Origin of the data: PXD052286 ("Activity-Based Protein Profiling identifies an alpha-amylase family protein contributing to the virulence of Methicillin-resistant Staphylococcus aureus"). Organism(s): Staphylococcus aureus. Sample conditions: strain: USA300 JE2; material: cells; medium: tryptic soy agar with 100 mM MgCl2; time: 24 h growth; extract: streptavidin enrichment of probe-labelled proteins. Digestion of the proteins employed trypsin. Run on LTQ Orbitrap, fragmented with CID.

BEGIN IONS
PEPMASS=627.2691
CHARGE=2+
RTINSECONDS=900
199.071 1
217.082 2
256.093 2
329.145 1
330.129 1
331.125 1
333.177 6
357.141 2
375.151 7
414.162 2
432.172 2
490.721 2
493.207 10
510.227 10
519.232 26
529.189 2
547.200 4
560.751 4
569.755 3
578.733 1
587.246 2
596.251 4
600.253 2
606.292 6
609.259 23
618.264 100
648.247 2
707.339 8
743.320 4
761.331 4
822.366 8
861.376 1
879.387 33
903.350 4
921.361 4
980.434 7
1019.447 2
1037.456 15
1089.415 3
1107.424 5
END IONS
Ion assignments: y3 +GEK (333.177), y4 +C[Carbamidomethyl] (493.207), y5 +L (606.292), y6 +T (707.339), y7 +D (822.366), y8 +G (879.387), y9 +T (980.434), y9^2 (490.721), y10 +G (1037.456), y10^2 (519.232), y11^2 +T (569.755), b2 +DT (217.082), b4 +GT (375.151), b5 +G (432.172), b6 +D (547.200), b7 +T (648.247), b8 +L (761.331), b9 +C[Carbamidomethyl] (921.361), b11 +GE (1107.424), y8-H2O (861.376), y10-H2O (1019.447), y10-H2O^2 (510.227), y11-H2O^2 (560.751), b2-H2O (199.071), b3-H2O (256.093), b4-H2O (357.141), b5-H2O (414.162), b6-H2O (529.189), b8-H2O (743.320), b9-H2O (903.350), b11-H2O (1089.415), parent-H2O^2 (618.264), int GTGD (331.125)
Suggested sequence: DTGTGDTLC[Carbamidomethyl]GEK, very high, 99%
Chemical formula: C48H80N14O23S | Monoisotopic mass: 1252.5241 Da | Precursor mass error: -0.4 ppm | Intensity explained: 89% | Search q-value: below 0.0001 | Measured neutral mass: 1252.524 Da | Residues the ladder does not order: G10-E11